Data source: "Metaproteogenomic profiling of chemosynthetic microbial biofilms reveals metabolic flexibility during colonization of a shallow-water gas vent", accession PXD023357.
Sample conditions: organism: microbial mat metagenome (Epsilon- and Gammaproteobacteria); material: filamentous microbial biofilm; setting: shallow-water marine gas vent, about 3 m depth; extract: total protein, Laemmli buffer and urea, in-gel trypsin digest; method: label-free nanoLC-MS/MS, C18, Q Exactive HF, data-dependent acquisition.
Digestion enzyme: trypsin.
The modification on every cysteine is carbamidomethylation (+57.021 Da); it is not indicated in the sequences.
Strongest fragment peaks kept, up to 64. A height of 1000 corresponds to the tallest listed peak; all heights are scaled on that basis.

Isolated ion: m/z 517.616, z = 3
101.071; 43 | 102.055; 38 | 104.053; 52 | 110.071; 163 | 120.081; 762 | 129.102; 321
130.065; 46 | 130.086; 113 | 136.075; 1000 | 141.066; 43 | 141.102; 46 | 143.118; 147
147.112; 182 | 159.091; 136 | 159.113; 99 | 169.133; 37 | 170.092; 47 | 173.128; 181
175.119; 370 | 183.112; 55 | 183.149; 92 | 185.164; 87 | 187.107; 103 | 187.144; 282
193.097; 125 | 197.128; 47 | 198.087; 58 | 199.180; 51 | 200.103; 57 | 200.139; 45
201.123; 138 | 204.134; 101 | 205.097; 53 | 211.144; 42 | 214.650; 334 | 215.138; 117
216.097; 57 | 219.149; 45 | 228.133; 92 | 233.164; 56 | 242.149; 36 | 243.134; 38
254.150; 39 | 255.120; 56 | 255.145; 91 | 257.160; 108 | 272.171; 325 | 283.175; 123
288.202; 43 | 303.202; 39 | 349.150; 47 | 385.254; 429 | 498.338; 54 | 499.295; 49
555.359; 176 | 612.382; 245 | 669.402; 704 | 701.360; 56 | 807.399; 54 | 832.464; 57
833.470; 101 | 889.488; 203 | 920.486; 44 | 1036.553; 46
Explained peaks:
imm. F	120.081
imm. Y	136.075
SV-CO internal	159.113
IS-CO internal	173.128
y1	175.119
IS-H2O internal	183.112
IP-CO internal	183.149
SV internal	187.107
TI-CO internal	187.144
TI-H2O internal	197.128
b3-H2O	198.087
IS internal	201.123
FG internal	205.097
IP internal	211.144
TI internal	215.138
b3	216.097
GGI internal	228.133
y2-NH3	255.145
y2	272.171
y3	385.254
y4	498.338
y5	555.359
y6	612.382
y7	669.402
b8-H2O	701.360
y8	832.464
y9	889.488
y10	1036.553
Sequence: GGTISVFGYGGGIIPR [99%]
Modified residues: none | Monoisotopic mass: 1549.8253 Da | Intensity explained: 66% | Backbone bonds with an ion: 11 of 15 | Precursor neutral mass: 1549.826 Da | Stretches of unproven order: G1-T3, I4-V6